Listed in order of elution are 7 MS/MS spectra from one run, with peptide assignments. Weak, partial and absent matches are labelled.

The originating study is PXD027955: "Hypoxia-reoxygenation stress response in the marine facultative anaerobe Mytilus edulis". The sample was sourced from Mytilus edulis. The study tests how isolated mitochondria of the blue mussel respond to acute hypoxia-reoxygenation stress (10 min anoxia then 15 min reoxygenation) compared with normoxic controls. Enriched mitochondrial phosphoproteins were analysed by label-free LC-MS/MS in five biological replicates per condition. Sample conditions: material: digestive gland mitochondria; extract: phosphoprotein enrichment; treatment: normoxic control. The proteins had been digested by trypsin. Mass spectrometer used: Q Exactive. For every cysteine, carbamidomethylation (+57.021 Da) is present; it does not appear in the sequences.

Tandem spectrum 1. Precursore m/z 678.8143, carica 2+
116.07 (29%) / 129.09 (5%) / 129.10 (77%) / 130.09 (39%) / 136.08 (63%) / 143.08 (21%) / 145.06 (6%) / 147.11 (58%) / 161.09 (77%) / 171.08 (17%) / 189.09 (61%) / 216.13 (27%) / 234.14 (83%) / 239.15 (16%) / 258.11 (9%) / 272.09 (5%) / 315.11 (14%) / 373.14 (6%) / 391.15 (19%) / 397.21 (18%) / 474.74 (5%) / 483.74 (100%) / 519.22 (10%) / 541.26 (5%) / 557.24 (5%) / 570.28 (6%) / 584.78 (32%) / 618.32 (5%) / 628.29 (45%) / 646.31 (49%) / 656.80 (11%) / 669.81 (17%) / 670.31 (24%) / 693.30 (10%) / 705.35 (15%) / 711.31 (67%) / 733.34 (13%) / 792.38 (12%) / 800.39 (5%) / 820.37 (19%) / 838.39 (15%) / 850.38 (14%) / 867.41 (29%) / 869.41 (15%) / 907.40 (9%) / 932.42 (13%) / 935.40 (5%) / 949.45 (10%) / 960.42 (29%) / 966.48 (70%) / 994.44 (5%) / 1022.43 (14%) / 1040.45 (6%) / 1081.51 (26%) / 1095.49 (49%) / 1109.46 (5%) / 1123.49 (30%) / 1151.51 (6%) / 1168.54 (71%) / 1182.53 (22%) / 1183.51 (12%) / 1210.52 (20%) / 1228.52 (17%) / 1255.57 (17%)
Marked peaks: 147.11 -> y1; 234.14 -> y2; 1040.45 -> y9; 1228.52 -> y11; 216.13 -> b2; 1123.49 -> b10; 1210.52 -> b11; 129.10 -> y1-18; 130.09 -> y1-17; 792.38 -> y7-18; 1022.43 -> y9-18; 628.29 -> b6-18; 1095.49 -> a10; 1182.53 -> a11; 669.81 -> parent-18^2; 670.31 -> parent-17^2
Peptide matches:
1. KSTDDVFTNDSK, 0.80

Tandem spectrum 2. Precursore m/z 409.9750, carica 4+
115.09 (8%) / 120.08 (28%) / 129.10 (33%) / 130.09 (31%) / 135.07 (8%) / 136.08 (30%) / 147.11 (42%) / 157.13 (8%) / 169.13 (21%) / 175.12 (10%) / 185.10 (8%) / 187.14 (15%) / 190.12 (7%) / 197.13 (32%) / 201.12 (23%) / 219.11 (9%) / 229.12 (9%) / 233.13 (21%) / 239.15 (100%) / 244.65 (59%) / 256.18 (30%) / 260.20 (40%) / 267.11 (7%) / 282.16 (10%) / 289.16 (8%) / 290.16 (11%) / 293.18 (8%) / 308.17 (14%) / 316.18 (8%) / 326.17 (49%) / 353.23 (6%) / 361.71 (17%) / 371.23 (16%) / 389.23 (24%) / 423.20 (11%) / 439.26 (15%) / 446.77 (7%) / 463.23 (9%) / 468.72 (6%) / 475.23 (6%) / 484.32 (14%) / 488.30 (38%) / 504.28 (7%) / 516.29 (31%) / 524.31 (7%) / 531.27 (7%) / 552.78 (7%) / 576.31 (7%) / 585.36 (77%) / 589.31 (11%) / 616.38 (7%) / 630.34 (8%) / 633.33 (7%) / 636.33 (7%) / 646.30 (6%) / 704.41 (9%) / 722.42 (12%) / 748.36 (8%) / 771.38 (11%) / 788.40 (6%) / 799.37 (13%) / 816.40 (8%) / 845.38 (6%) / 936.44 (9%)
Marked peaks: 147.11 -> y1; 260.20 -> y2; 187.14 -> y3^2; 585.36 -> y5; 293.18 -> y5^2; 129.10 -> y1-18; 130.09 -> y1-17; 197.13 -> b2-18; 326.17 -> int(PDI); 439.26 -> int(PDII); 136.08 -> imm Y
Peptide matches:
1. TLGTKIYCDPDIIK, 0.85
Precursor error: +10.2 ppm

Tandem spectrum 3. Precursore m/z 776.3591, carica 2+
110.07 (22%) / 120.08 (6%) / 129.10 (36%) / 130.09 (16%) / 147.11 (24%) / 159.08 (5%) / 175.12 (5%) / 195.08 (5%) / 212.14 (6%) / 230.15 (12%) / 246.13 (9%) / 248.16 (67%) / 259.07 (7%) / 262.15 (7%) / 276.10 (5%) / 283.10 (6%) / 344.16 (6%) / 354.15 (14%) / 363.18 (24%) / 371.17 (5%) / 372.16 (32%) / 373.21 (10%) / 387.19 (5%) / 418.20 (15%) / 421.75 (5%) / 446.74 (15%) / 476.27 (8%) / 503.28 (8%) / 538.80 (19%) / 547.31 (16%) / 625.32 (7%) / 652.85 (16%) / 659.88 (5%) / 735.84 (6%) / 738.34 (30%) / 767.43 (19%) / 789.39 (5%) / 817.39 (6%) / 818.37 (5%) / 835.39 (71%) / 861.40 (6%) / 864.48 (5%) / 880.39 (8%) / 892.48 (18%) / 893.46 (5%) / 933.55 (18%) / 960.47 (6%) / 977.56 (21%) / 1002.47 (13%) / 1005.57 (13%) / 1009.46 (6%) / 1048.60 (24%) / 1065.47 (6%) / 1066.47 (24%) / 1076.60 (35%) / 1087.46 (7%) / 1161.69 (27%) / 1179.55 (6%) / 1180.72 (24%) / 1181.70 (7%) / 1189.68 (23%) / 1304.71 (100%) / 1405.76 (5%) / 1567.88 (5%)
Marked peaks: 147.11 -> y1; 373.21 -> y3; 880.39 -> y8; 1066.47 -> y10; 1179.55 -> y11; 159.08 -> b2; 129.10 -> y1-18; 130.09 -> y1-17; 1002.47 -> y10-64; 230.15 -> a3
Peptide matches:
1. GTVDLGESTAM(ox)TPEK, 0.80

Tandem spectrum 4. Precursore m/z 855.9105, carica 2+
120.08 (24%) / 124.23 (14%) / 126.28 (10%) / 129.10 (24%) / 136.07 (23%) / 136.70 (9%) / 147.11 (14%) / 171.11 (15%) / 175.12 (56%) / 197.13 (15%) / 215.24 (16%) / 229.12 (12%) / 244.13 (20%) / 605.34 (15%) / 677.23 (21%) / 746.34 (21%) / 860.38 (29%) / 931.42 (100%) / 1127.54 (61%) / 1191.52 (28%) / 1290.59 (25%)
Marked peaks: 175.12 -> y1; 746.34 -> y6; 860.38 -> y7; 931.42 -> y8; 1191.52 -> y10; 171.11 -> b2; 1127.54 -> y10-64; 244.13 -> int(GVS); 136.07 -> imm Y
Peptide matches:
1. LGVSYLM(ox)ANQNEEAR, 0.90
Precursor error: +1.3 ppm

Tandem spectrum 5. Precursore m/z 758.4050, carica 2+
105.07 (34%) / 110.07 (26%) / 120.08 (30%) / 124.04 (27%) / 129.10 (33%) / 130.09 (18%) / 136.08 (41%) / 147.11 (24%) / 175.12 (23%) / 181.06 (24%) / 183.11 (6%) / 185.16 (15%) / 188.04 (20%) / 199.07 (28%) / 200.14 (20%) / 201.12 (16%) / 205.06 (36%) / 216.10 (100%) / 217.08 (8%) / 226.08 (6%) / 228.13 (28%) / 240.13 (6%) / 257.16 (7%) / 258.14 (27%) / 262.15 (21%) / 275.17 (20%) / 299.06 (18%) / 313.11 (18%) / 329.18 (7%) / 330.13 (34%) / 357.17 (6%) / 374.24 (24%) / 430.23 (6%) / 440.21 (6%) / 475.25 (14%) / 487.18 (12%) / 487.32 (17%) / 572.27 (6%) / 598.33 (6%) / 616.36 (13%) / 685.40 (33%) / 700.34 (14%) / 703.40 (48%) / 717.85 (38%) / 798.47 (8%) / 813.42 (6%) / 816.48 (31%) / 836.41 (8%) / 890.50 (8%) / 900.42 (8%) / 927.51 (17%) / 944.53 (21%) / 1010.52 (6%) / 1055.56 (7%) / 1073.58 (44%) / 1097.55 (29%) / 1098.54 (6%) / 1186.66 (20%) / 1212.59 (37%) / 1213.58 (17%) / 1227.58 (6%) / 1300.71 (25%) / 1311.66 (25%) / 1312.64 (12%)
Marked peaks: 147.11 -> y1; 816.48 -> y7; 944.53 -> y8; 1073.58 -> y9; 1300.71 -> y11; 216.10 -> b2; 329.18 -> b3; 572.27 -> b5; 129.10 -> y1-18; 130.09 -> y1-17; 927.51 -> y8-17; 1055.56 -> y9-18; 199.07 -> b2-17; 110.07 -> imm H; 136.08 -> imm Y
Peptide matches:
1. TNINEQHGYALKK, 0.75

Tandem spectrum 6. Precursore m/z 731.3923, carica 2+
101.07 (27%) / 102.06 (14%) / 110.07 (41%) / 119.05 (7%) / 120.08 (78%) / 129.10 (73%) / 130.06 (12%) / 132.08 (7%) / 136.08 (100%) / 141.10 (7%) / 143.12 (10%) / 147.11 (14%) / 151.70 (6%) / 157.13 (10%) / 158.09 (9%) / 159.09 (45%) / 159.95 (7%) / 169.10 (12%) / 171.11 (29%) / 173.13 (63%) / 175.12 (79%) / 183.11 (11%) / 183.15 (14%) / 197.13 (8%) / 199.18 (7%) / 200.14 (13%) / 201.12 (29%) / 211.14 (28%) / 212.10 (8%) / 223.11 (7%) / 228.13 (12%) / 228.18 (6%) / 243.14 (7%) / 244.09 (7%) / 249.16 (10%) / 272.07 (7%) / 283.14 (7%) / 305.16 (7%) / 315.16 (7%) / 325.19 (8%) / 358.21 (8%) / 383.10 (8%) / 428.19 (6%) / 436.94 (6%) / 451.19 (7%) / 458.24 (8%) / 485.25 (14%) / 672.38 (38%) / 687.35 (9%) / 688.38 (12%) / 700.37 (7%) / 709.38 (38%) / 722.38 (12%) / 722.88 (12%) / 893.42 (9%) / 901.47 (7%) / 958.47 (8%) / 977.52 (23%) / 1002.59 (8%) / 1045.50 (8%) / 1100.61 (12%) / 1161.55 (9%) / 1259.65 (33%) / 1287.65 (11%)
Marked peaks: no ion series assigned
Peptide matches: unassigned

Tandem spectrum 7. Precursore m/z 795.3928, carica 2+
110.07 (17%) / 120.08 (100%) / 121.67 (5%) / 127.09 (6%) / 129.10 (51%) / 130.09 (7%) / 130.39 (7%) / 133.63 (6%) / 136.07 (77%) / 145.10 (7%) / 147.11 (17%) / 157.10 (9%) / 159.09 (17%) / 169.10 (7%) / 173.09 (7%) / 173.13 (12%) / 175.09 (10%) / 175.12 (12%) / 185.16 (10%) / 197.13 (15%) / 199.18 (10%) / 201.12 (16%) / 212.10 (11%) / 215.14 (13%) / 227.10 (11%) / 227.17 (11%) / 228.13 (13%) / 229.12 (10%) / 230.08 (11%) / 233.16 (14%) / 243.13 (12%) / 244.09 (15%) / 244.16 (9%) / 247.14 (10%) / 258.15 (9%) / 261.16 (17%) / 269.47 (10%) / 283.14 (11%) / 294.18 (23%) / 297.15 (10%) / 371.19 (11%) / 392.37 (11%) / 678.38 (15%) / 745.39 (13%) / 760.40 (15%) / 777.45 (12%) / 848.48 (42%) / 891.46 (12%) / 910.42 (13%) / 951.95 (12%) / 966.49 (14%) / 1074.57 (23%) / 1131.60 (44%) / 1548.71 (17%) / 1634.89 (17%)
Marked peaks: 147.11 -> y1; 294.18 -> y2; 678.38 -> y6; 777.45 -> y7; 848.48 -> y8; 1074.57 -> y10; 1131.60 -> y11; 173.09 -> b2; 129.10 -> y1-18; 130.09 -> y1-17; 212.10 -> b3-18; 145.10 -> a2; 230.08 -> int(GGD); 371.19 -> int(EAVA); 120.08 -> imm F
Peptide matches:
1. ATGGGDGPEAVAEALFK, 0.99
Precursor error: -1.4 ppm